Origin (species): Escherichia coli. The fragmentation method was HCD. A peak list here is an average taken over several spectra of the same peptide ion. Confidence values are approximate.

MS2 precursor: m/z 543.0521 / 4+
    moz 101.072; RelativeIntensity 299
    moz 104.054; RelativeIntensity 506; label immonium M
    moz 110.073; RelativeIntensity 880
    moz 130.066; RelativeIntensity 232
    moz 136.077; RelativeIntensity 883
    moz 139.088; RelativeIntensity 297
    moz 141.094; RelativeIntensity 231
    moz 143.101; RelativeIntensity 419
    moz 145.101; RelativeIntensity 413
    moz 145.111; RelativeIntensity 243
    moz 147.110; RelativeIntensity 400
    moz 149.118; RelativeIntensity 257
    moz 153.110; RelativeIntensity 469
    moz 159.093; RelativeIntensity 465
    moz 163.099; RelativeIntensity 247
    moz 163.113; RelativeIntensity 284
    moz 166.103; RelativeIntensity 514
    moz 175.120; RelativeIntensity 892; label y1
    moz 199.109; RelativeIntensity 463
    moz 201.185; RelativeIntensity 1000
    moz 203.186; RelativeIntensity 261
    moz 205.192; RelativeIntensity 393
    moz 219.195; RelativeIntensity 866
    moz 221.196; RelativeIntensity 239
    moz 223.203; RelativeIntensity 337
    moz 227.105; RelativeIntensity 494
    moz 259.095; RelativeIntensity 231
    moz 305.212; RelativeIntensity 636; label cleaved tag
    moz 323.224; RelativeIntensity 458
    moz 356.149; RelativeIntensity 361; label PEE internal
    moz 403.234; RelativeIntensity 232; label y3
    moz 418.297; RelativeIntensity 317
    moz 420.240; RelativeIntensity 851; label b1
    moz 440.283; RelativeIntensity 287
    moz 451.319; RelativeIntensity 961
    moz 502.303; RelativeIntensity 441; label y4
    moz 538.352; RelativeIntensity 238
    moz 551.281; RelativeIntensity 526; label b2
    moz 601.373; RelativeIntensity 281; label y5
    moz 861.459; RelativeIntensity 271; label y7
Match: (+304.21)-DMVK(+304.21)PEEMVVLDR
Confidence: 0.99
Modified residues: an iTRAQ 8-plex tag on the N-terminus and an iTRAQ 8-plex tag on K4
Formula: C80[13C]14H161N23[15N]2O28S2
Intensity explained: 28%
Bonds covered: 7 of 12
Species: Escherichia coli